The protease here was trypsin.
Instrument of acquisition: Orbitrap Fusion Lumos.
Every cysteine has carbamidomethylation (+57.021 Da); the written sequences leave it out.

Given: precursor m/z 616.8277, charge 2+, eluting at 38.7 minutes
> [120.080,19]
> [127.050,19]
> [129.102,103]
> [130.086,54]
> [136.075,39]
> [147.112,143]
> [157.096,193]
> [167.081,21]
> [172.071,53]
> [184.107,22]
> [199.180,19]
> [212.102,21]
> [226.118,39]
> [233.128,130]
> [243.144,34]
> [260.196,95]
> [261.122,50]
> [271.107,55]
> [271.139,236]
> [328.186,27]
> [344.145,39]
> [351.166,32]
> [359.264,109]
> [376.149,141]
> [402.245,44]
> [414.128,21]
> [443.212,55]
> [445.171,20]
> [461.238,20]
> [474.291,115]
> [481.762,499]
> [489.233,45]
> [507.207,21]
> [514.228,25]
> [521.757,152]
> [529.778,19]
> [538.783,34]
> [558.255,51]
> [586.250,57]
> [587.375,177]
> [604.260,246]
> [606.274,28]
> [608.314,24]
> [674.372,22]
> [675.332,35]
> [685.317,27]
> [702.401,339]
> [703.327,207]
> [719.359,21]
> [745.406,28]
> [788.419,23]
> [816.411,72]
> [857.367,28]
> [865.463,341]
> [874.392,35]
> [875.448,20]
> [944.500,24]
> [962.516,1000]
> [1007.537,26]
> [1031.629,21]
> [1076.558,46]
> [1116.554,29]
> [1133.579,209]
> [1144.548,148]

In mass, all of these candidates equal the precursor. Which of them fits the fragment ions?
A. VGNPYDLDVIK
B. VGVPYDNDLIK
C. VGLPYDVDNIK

Answer: A
b and y ions that find a matching peak: 15 for A, 6 for B and 6 for C.

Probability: 99%
Peak assignments: 962.516 is y8; 481.762 is y8++; 865.463 is y7; 702.401 is y6; 604.260 is PYDLD internal; 271.139 is b3; 1133.579 is y10; 703.327 is PYDLDV internal; 157.096 is b2; 587.375 is y5; 147.112 is y1; 376.149 is PYD internal; 233.128 is PY-CO internal; 474.291 is y4; 359.264 is y3; 129.102 is a2; 260.196 is y2; 443.212 is DLDV internal; 130.086 is y1-NH3; 172.071 is GN internal; 261.122 is PY internal; 1076.558 is y9; 489.233 is PYDL internal; 136.075 is imm(Y); 344.145 is DLD internal; 874.392 is b8; 243.144 is a3; 538.783 is y9++; 351.166 is b4-NH3; 1116.554 is y10-NH3; 857.367 is b8-NH3; 328.186 is LDV internal; 514.228 is b5-NH3; 944.500 is y8-H2O; 608.314 is precursor-NH3++; 184.107 is NP-CO internal; 507.207 is YDLD internal; 212.102 is NP internal; 529.778 is y9-H2O++